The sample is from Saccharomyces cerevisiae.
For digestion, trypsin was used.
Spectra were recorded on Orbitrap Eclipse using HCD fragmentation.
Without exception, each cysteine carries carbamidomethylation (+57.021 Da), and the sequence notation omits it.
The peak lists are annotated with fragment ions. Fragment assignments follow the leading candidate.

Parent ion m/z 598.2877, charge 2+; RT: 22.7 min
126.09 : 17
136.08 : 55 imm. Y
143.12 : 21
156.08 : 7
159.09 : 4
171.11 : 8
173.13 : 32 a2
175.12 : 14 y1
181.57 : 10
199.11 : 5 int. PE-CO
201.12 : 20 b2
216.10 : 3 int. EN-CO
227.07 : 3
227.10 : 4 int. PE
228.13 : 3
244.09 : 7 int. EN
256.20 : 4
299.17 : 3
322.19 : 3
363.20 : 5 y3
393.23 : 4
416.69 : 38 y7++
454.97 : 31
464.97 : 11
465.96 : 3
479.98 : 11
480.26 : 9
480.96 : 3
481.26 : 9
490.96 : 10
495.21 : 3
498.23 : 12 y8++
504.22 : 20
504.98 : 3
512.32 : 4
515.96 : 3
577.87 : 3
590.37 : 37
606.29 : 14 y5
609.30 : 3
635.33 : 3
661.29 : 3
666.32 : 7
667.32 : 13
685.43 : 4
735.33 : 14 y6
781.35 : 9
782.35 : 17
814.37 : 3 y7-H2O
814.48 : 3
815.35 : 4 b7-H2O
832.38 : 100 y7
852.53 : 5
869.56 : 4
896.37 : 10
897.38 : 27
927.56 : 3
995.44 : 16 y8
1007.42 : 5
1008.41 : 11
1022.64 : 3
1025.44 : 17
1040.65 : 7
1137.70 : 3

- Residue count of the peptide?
  Its length is 10 residues.

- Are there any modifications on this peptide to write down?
  No.

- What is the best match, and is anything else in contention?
  SLYPENESTR
Conf.: firm, 99%

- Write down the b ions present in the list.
  b2.

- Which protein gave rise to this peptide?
  GLC7-interacting protein 3 (GIP3, Q03016), residues 1116 to 1125.

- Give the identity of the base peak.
  That peak, m/z 832.38, is y7: the last 7 residues (PENESTR), charge 1+.

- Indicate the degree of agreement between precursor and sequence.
  The deviation from the calculated m/z of 598.2831 is +7.7 ppm.